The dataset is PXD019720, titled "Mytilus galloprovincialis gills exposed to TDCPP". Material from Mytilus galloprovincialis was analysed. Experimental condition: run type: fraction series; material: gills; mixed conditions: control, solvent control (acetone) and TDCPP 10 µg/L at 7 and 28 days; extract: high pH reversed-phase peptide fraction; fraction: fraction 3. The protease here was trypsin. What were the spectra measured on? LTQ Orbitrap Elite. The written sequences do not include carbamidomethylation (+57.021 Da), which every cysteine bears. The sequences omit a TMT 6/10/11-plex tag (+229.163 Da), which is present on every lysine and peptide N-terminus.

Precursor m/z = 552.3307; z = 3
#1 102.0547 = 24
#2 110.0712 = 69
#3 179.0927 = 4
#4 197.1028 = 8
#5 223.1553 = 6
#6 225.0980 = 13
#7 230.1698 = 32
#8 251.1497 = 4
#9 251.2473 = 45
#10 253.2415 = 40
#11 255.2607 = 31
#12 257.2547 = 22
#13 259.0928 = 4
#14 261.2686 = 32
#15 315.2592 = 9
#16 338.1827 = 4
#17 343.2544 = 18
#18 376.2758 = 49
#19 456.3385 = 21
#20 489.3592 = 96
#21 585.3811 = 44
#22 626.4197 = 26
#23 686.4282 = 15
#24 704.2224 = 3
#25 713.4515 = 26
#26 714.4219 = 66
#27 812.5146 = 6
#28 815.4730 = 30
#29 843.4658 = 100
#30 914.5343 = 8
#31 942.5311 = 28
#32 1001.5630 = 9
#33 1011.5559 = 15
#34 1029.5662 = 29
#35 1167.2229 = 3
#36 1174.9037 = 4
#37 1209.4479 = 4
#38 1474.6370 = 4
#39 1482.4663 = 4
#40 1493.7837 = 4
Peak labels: {"102.0547": "E immonium", "110.0712": "H immonium", "197.1028": "internal SH-CO", "223.1553": "internal HL-CO", "225.0980": "internal SH", "230.1698": "intact tag", "251.1497": "internal HL", "259.0928": "internal EE", "315.2592": "a1", "338.1827": "internal SHL", "343.2544": "b1", "376.2758": "y1", "456.3385": "b2", "489.3592": "y2", "585.3811": "b3", "626.4197": "y3", "686.4282": "a4", "713.4515": "y4", "714.4219": "b4", "812.5146": "y5", "815.4730": "a5", "843.4658": "b5", "914.5343": "a6", "942.5311": "b6", "1011.5559": "b7-H2O", "1029.5662": "b7"}
Candidates, best first:
1. ILEEEVSHLK (high)
Precursor error: -0.3 ppm; Share of listed intensity explained: 78%; Bonds covered: 9 of 9; Protein's organism: Mytilus galloprovincialis; Neutral mass: 1653.970 Da; Residues the ladder does not order: none